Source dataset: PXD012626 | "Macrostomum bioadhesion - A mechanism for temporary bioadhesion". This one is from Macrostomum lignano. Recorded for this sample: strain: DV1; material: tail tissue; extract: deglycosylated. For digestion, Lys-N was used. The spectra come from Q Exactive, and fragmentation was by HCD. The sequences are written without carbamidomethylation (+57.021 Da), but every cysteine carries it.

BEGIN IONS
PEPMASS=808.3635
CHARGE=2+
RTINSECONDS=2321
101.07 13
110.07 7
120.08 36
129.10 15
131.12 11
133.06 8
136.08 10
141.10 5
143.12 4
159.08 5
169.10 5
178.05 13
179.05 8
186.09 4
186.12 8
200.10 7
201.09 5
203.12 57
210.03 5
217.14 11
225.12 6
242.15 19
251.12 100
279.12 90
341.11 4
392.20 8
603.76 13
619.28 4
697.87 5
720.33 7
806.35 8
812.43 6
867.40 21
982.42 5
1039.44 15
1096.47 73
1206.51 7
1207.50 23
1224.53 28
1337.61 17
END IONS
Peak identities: 133.06 y2 +GG, 619.28 y7, 720.33 y8 +T, 867.40 y9 +F, 982.42 y10 +D, 1039.44 y11 +G, 1096.47 y12 +G, 1224.53 y13 +Q, 1337.61 y14 +I, 279.12 b2 +FM, 392.20 b3 +I, 1206.51 y13-H2O, 1207.50 y13-NH3, 603.76 y13-H2O^2, 251.12 a2, 159.08 int(GT), 186.09 int(QG), 242.15 int(IQ), 101.07 imm(Q), 120.08 imm(F)
Putative IDs:
- FMIQGGDFTRGDGTGG 99%
Explained intensity: 71%; Precursor neutral mass: 1614.712 Da; Specificity: one end was not made by the enzyme; Order taken from the database: F1-M2, R10-T14